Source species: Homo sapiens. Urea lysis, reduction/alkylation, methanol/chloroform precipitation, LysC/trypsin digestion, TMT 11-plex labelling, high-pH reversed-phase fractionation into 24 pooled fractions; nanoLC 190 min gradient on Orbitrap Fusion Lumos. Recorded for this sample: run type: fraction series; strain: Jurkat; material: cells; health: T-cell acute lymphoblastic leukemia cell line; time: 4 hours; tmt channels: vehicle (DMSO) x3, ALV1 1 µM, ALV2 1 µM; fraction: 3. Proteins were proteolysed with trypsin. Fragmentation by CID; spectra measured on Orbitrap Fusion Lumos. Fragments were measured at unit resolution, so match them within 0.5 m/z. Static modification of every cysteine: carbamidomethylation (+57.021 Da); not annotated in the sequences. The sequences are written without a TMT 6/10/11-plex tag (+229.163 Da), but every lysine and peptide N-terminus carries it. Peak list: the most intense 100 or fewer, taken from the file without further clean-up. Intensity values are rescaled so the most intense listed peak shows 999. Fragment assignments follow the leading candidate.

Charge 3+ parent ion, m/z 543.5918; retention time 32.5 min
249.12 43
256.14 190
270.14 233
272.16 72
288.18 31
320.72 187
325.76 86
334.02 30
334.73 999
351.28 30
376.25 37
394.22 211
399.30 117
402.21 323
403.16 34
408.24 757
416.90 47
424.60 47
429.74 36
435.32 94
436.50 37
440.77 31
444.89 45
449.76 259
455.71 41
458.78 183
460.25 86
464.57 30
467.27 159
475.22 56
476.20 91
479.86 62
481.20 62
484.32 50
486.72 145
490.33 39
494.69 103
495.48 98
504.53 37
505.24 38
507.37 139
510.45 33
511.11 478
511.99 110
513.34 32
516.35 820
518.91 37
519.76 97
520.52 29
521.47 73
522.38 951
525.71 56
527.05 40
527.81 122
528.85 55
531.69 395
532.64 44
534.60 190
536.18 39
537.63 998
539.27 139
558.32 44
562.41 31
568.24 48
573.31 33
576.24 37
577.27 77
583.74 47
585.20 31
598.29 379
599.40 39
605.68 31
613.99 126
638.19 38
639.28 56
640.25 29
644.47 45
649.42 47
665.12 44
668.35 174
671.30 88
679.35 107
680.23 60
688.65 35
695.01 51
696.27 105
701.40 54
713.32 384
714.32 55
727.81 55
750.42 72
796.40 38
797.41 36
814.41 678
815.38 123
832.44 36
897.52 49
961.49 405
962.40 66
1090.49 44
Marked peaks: y2-H2O or b3++ (270.14) | y2 (288.18) | b4++ (334.73) | b5-H2O++ or y6-NH3++ (399.30) | b2 (402.21) | b2 iso1 (403.16) | y3 (435.32) | y3 iso1 (436.50) | b6-H2O++ (449.76) | b6++ (458.78) | y7++ (481.20) | b7-H2O++ (507.37) | b7++ (516.35) | parent-H2O+++ (537.63) | b3 (539.27) | y4 (598.29) | y4 iso1 (599.40) | b4 (668.35) | b9++ (671.30) | y5-NH3 (696.27) | y5 (713.32) | y5 iso1 (714.32) | b10++ (727.81) | y6 (814.41) | y7 (961.49) | y7 iso1 (962.40) | y8 (1090.49)
Best candidate: GDHEFTDYM[Oxidation]IR
How sure: very strong
Lower-ranked matches: none
Molecular formula: C68[13C]4H106N17[15N]O23S | Monoisotopic mass: 1627.7503 Da | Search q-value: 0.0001 | Protein match: Cap-specific mRNA (nucleoside-2'-O-)-methyltransferase 1 (CMTR1, Q8N1G2) | Taxon: Homo sapiens